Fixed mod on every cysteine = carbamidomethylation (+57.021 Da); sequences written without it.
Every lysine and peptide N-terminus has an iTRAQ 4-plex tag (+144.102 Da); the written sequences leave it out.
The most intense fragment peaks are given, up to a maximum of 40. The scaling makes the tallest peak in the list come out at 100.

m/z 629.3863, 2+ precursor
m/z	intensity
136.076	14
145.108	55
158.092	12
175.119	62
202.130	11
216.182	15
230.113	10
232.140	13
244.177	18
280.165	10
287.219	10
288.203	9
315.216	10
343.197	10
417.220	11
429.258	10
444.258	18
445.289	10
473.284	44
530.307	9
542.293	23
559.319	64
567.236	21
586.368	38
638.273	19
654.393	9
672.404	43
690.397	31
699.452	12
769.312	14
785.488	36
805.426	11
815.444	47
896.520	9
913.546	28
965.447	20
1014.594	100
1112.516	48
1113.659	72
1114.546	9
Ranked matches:
#1 VTQLLPSISR (0.99)
Chemical formula: C53[13C]3H100N15[15N]O16 | Share of listed intensity explained: 62% | Cleavages seen: 6 of 9 | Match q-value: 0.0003 | Protein match: Man(5)GlcNAc(2)-PP-dolichol translocation protein RFT1 (Rft1, Q8C3B8) | Precursor neutral mass: 1256.758 Da
Fragment matches:
136.076	14	?
145.108	55	intact tag
158.092	12	y1-NH3
175.119	62	y1
202.130	11	?
216.182	15	a1
230.113	10	int TQ
232.140	13	?
244.177	18	b1
280.165	10	y5++
287.219	10	?
288.203	9	?
315.216	10	?
343.197	10	int TQL
417.220	11	?
429.258	10	?
444.258	18	y4-H2O
445.289	10	a3
473.284	44	b3
530.307	9	?
542.293	23	y5-NH3
559.319	64	y5
567.236	21	?
586.368	38	b4
638.273	19	?
654.393	9	y6-H2O
672.404	43	y6
690.397	31	?
699.452	12	b5
769.312	14	?
785.488	36	y7
805.426	11	?
815.444	47	?
896.520	9	y8-NH3
913.546	28	y8
965.447	20	?
1014.594	100	y9
1112.516	48	?
1113.659	72	?
1114.546	9	?

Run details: The sample material stems from Mus musculus. Experimental condition: material: sperm; itraq mix: Cmtm4 knockout and wild type. Proteins were cut into peptides with trypsin. Analysis was carried out on Q Exactive.